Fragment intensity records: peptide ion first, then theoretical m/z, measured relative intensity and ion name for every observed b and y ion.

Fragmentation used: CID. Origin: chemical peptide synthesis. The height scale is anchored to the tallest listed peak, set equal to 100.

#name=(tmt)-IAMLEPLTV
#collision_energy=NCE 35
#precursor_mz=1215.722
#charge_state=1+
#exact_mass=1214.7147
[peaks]
343.254=2 "b1+"
414.291=12 "b2+"
429.271=1 "y4+"
545.332=26 "b3+"
658.416=30 "b4+"
787.459=100 "b5+"
884.511=7 "b6+"
997.595=21 "b7+"
1098.643=22 "b8+"
//

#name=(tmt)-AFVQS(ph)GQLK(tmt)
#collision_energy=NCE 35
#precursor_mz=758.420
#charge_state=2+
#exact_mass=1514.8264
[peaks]
301.207=17 "b1+"
376.276=75 "y1+"
421.223=1 "y5++"
448.276=30 "b2+"
485.252=3 "y6++"
489.360=36 "y2+"
534.786=2 "y7++"
547.344=47 "b3+"
608.320=3 "y8++"
617.418=11 "y3+"
674.440=100 "y4+"
675.403=72 "b4+"
841.438=18 "y5+"
842.401=7 "b5+"
969.497=2 "y6+"
1027.481=14 "b7+"
1068.565=7 "y7+"
1140.565=44 "b8+"
1215.634=11 "y8+"
//

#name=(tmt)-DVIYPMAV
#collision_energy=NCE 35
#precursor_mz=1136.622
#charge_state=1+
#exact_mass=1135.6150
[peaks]
345.197=19 "b1+"
417.217=7 "y4+"
444.266=36 "b2+"
557.350=66 "b3+"
580.280=4 "y5+"
693.364=24 "y6+"
720.413=100 "b4+"
817.466=3 "b5+"
948.506=8 "b6+"
1019.543=11 "b7+"
//

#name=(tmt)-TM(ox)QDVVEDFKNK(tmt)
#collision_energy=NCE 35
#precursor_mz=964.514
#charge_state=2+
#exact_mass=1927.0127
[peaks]
331.218=23 "b1+"
376.276=52 "y1+"
478.253=100 "b2+"
505.279=7 "y6++"
606.312=2 "b3+"
618.414=9 "y3+"
719.858=14 "b10++"
721.339=15 "b4+"
765.482=5 "y4+"
776.879=33 "b11++"
799.408=5 "y11++"
820.407=1 "b5+"
880.509=39 "y5+"
919.476=4 "b6+"
1048.518=76 "b7+"
1163.545=45 "b8+"
1207.688=2 "y8+"
1310.614=20 "b9+"
1322.715=2 "y9+"
1450.774=6 "y10+"
1552.751=22 "b11+"
//

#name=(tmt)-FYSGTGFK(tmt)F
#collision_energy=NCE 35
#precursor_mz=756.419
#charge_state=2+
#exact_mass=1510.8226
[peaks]
377.239=41 "b1+"
523.344=19 "y2+"
540.302=32 "b2+"
627.334=22 "b3+"
670.413=11 "y3+"
673.879=100 "b8++"
684.355=12 "b4+"
727.434=26 "y4+"
785.403=14 "b5+"
828.482=13 "y5+"
842.425=10 "b6+"
885.503=33 "y6+"
972.535=48 "y7+"
989.493=16 "b7+"
1135.599=54 "y8+"
//

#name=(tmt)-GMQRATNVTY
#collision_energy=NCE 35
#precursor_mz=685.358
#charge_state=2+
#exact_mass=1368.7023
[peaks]
283.129=6 "y2+"
287.192=4 "b1+"
382.197=1 "y3+"
387.218=3 "b5++"
418.232=6 "b2+"
437.742=5 "b6++"
476.746=2 "y8++"
494.763=43 "b7++"
542.266=4 "y9++"
544.298=48 "b8++"
546.291=11 "b3+"
594.821=100 "b9++"
668.325=19 "y6+"
702.392=4 "b4+"
773.429=2 "b5+"
824.426=4 "y7+"
874.477=2 "b6+"
952.485=4 "y8+"
988.520=6 "b7+"
1083.525=3 "y9+"
1087.588=10 "b8+"
1188.636=3 "b9+"
//

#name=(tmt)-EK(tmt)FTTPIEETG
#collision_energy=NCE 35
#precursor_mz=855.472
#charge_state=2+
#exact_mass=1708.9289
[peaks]
359.213=3 "b1+"
533.321=17 "b5++"
581.847=2 "b6++"
638.389=26 "b7++"
645.309=14 "y6+"
702.911=53 "b8++"
716.471=5 "b2+"
746.357=4 "y7+"
767.432=100 "b9++"
817.956=44 "b10++"
847.404=1 "y8+"
863.539=3 "b3+"
964.587=8 "b4+"
994.473=1 "y9+"
1065.635=36 "b5+"
1275.771=6 "b7+"
1351.731=3 "y10+"
1404.814=5 "b8+"
//

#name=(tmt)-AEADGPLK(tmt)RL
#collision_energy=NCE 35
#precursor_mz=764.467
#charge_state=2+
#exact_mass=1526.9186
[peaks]
301.207=3 "b1+"
430.250=6 "b2+"
456.813=28 "y6++"
501.287=3 "b3+"
549.845=4 "y8++"
616.314=91 "b4+"
620.869=2 "b8++"
645.461=2 "y3+"
673.335=1 "b5+"
698.919=12 "b9++"
855.598=2 "y5+"
912.619=100 "y6+"
1027.646=3 "y7+"
1098.683=4 "y8+"
1227.726=3 "y9+"
//

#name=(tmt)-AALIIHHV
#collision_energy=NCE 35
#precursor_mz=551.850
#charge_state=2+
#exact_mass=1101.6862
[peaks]
255.145=28 "y2+"
301.207=1 "b1+"
372.244=1 "b2+"
392.204=10 "y3+"
424.781=30 "b6++"
485.328=4 "b3+"
493.311=100 "b7++"
505.288=3 "y4+"
598.413=14 "b4+"
711.497=38 "b5+"
802.493=1 "y7+"
848.556=67 "b6+"
//

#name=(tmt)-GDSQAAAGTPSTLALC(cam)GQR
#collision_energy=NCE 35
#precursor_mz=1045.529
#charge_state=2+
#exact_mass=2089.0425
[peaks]
360.199=2 "y3+"
402.219=37 "b2+"
489.251=9 "b3+"
503.261=4 "y9++"
520.230=6 "y4+"
617.309=37 "b4+"
633.314=8 "y5+"
688.346=45 "b5+"
704.351=14 "y6+"
759.383=58 "b6+"
817.435=10 "y7+"
830.421=47 "b7+"
887.442=27 "b8+"
918.483=7 "y8+"
988.490=56 "b9+"
1005.515=7 "y9+"
1085.542=7 "b10+"
1102.567=100 "y10+"
1172.574=4 "b11+"
1203.615=15 "y11+"
1260.636=62 "y12+"
1273.622=4 "b12+"
1331.674=47 "y13+"
1386.706=8 "b13+"
1402.711=34 "y14+"
1457.743=9 "b14+"
1473.748=23 "y15+"
1570.827=8 "b15+"
1601.806=4 "y16+"
1688.839=35 "y17+"
1730.858=2 "b16+"
1787.880=1 "b17+"
1803.865=2 "y18+"
1915.938=5 "b18+"
//

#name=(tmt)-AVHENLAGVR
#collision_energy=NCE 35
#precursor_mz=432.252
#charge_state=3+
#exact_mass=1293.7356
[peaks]
175.119=7 "y1+"
258.169=1 "y5++"
269.171=54 "b3++"
274.187=2 "y2+"
301.207=3 "b1+"
331.209=34 "y3+"
333.692=59 "b4++"
379.711=2 "y7++"
390.714=100 "b5++"
400.276=37 "b2+"
402.246=67 "y4+"
447.256=46 "b6++"
448.241=5 "y8++"
482.774=17 "b7++"
497.775=1 "y9++"
511.285=14 "b8++"
515.330=29 "y5+"
537.335=35 "b3+"
560.819=6 "b9++"
629.373=40 "y6+"
666.377=3 "b4+"
758.416=17 "y7+"
//

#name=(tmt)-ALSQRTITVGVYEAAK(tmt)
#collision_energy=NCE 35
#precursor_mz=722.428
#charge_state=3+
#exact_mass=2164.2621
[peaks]
376.276=40 "y1+"
447.313=30 "y2+"
518.350=60 "y3+"
550.835=10 "b8++"
600.369=30 "b9++"
628.880=60 "b10++"
629.382=60 "b4+"
647.393=50 "y4+"
678.414=80 "b11++"
690.900=90 "y11++"
759.946=40 "b12++"
768.951=20 "y12++"
810.456=60 "y5+"
824.467=100 "b13++"
859.986=60 "b14++"
876.496=10 "y14++"
895.504=30 "b15++"
933.038=30 "y15++"
966.546=20 "y7+"
//

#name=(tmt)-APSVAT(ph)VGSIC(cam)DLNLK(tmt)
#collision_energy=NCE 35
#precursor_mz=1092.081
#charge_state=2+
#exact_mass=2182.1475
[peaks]
376.276=36 "y1+"
398.260=2 "b2+"
485.292=11 "b3+"
489.360=14 "y2+"
584.361=25 "b4+"
603.403=28 "y3+"
624.845=4 "y9++"
655.398=31 "b5+"
674.379=8 "y10++"
716.487=74 "y4+"
800.404=8 "y12++"
831.514=15 "y5+"
836.412=15 "b6+"
849.939=8 "y13++"
893.455=62 "y14++"
935.480=11 "b7+"
941.981=11 "y15++"
991.544=39 "y6+"
992.502=43 "b8+"
1079.534=3 "b9+"
1104.628=10 "y7+"
1191.661=18 "y8+"
1192.618=14 "b10+"
1248.682=100 "y9+"
1347.750=69 "y10+"
1352.648=7 "b11+"
1467.675=18 "b12+"
1528.764=4 "y11+"
1580.759=4 "b13+"
1599.802=7 "y12+"
1694.802=3 "b14+"
1698.870=3 "y13+"
1785.902=23 "y14+"
1807.886=9 "b15+"
1882.955=11 "y15+"
//